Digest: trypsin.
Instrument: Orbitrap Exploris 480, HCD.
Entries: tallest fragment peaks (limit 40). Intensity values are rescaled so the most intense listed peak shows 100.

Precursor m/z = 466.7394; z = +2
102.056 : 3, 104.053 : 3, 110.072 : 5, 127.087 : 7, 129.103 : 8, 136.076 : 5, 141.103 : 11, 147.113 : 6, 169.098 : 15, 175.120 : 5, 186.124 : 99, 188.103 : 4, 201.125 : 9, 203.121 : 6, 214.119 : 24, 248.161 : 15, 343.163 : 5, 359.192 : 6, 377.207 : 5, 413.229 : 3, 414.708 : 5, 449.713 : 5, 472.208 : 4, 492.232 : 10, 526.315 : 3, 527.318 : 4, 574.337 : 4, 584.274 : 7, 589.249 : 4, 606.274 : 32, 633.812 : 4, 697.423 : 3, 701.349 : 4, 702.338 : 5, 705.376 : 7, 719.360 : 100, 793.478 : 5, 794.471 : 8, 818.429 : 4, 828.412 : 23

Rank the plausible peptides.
{"NVLNDETK": 0.99}

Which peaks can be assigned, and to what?
102.056 imm. E, 129.103 y1-H2O, 147.113 y1, 186.124 a2, 214.119 b2, 248.161 y2, 343.163 LND internal, 359.192 y3-H2O, 377.207 y3, 472.208 LNDE internal, 492.232 y4, 589.249 y5-NH3, 606.274 y5, 701.349 y6-H2O, 702.338 y6-NH3, 719.360 y6, 818.429 y7